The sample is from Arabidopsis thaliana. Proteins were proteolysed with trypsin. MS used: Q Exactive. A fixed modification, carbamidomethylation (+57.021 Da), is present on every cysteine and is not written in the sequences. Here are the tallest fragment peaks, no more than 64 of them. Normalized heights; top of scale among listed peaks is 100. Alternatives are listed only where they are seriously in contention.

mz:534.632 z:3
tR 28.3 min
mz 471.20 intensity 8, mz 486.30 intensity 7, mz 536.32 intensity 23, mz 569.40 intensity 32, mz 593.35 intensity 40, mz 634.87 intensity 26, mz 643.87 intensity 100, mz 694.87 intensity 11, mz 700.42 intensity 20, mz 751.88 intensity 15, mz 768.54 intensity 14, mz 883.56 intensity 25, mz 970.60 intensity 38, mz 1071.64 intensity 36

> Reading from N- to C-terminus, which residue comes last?
It is lysine (K).

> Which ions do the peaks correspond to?
569.40 -> y5+, 768.54 -> y7+ +AK, 883.56 -> y8+ +D, 970.60 -> y9+ +S, 1071.64 -> y10+ +T, 536.32 -> y10++, 593.35 -> y11++ +N, 643.87 -> y12++ +T, 700.42 -> y13++ +I, 634.87 -> y12-H2O++

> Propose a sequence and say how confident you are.
SDITNTSDAKPLVLK
Est. probability: 99%

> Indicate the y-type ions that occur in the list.
y5, y7, y8, y9, y10, y11, y12 and y13.

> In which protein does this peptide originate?
ABC transporter B family member 25, mitochondrial (ABCB25, Q9LVM1), residues 461 to 475 (shared; other genes: 1).

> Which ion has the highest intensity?
For m/z 643.87, the assignment is y12++: the last 12 residues (TNTSDAKPLVLK), charge 2+.

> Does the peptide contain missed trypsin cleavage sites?
Count: 0.